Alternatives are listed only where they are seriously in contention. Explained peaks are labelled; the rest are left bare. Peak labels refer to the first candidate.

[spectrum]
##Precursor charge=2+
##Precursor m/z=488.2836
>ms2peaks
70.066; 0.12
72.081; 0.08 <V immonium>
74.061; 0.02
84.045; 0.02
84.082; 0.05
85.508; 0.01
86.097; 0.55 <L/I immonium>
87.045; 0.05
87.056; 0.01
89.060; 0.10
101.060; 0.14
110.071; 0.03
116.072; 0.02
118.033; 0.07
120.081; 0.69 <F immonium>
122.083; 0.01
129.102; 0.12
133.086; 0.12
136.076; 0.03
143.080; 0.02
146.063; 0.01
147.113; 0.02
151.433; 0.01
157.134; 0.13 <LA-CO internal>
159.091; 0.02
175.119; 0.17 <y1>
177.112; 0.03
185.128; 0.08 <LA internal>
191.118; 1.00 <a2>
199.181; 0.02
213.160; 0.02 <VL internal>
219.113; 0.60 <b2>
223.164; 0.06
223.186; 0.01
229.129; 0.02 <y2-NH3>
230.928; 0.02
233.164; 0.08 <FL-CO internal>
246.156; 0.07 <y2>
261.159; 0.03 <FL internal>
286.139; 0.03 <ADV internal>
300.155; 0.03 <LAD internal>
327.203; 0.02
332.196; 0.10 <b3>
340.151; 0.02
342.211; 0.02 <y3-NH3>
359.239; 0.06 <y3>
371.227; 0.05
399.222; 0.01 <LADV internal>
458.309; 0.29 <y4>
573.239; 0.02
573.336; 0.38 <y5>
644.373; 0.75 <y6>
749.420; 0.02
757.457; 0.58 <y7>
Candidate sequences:
* AFLADVLAR (prob. 99%)
Molecular formula: C45H74N12O12; Calculated mass: 974.5549 Da; Neutral mass: 974.553 Da; Residues whose order the peaks leave open: A1-F2

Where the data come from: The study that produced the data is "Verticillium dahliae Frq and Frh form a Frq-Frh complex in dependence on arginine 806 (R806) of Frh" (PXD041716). In terms of species, the sample is from Verticillium dahliae JR2. Recorded for this sample: strain: JR2; material: mycelium; medium: simulated xylem medium; time: 2 days; extract: GFP pull-down eluate. The proteins underwent trypsin digestion. The peptides were measured on Q Exactive HF. The peak lists were processed by MaxQuant, which moves fragments of known charge to their 1+ m/z.